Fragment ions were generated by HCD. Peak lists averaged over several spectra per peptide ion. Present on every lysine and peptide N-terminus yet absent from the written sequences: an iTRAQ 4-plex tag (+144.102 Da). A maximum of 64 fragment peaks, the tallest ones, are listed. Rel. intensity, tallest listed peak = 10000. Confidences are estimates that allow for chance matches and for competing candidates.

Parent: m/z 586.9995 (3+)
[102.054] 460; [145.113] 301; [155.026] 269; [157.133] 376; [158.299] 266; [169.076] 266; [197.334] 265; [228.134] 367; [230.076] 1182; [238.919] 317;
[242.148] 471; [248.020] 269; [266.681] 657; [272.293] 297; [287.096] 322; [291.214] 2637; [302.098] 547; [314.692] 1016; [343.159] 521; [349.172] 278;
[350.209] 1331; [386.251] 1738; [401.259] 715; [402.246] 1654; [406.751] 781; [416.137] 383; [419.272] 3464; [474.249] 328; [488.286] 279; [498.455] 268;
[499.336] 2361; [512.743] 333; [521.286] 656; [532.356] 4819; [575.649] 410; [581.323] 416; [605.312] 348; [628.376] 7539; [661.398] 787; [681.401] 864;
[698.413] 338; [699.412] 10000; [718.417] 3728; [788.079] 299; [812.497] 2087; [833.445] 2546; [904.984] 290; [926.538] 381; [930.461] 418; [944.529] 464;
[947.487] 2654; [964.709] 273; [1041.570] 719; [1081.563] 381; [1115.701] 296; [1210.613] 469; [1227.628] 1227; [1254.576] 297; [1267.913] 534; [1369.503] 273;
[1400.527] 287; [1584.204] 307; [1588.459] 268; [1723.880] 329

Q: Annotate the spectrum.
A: 102.05 -> E immonium | 145.11 -> cleaved tag | 228.13 -> int LN | 230.08 -> int ND | 242.15 -> int LQ | 266.68 -> y3^2 | 287.10 -> int NDG | 291.21 -> y1 | 302.10 -> int DGE | 343.16 -> int LND | 386.25 -> b3 | 401.26 -> y2-H2O | 402.25 -> y2-NH3 | 416.14 -> int NDGE | 419.27 -> y2 | 474.25 -> y7^2 | 499.34 -> b4 | 532.36 -> y3 | 581.32 -> p-NH3^3 | 628.38 -> b5 | 661.40 -> y4 | 681.40 -> b6-H2O | 699.41 -> b6 | 718.42 -> y5 | 812.50 -> b7 | 833.45 -> y6 | 926.54 -> b8 | 930.46 -> y7-NH3 | 947.49 -> y7 | 1041.57 -> b9 | 1081.56 -> b10-NH3 | 1210.61 -> b11-NH3 | 1227.63 -> b11

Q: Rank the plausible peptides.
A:
1. VAAIEALNDGELQK - near certain

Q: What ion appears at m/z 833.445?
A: At m/z 833.445 the ion is y6, which denotes the last 6 residues (DGELQK), charge 1+.